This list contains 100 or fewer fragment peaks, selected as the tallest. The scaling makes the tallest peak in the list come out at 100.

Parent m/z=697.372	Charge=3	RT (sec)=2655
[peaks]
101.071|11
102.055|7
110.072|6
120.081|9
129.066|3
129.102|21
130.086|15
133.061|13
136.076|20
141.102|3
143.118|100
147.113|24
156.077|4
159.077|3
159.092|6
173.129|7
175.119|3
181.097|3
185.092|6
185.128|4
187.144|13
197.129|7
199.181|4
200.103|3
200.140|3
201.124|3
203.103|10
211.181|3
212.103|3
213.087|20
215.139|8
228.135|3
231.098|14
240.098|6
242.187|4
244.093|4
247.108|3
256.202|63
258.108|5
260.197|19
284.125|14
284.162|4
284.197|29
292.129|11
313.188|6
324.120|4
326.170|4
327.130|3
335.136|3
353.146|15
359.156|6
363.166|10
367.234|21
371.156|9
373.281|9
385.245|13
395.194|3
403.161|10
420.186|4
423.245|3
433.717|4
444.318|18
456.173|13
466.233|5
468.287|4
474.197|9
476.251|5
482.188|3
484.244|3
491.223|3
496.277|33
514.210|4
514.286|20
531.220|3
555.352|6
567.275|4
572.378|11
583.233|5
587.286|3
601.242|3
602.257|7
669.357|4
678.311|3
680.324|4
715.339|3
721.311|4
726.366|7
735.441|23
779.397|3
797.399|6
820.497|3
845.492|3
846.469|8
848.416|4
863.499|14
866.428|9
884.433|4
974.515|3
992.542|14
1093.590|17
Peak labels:
101.071	imm Q
102.055	imm E
129.102	y1-H2O
130.086	y1-NH3
136.076	imm Y
143.118	a1
147.113	y1
159.077	internal AS
173.129	internal SL-CO
185.092	internal PD-CO
185.128	internal AL
187.144	y3^2+
197.129	internal LT-H2O
200.103	internal QA
201.124	internal SL
203.103	internal TE-CO
213.087	internal PD
215.139	internal LT
231.098	internal TE
240.098	internal EQ-H2O
242.187	y2-H2O
256.202	a2
258.108	internal EQ
260.197	y2
284.125	internal PDA
284.197	b2
292.129	internal QY
313.188	internal QAL
359.156	internal TEQ
363.166	internal YQA
367.234	b3-H2O
371.156	internal PDAS
373.281	y3
385.245	b3
420.186	internal QYQ
444.318	y4
476.251	internal YQAL
484.244	internal PDASL
491.223	internal QYQA
496.277	b4-H2O
514.286	b4
555.352	y5-NH3
572.378	y5
726.366	b6
735.441	y6
779.397	b7-H2O
797.399	b7
846.469	y7-NH3
863.499	y7
866.428	b8-H2O
884.433	b8
992.542	y8
1093.590	y9
Best match: (+57.02)-ILTEPDASLTEQYQALLK, probability 0.70 / something unlisted, probability 0.30
Neutral mass: 2089.094 Da

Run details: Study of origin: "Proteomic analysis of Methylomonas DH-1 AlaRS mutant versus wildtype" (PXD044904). The sample was prepared from Methylomonas sp. Protease used: trypsin. Peptides were fragmented with HCD and the spectra were recorded on Q Exactive Plus.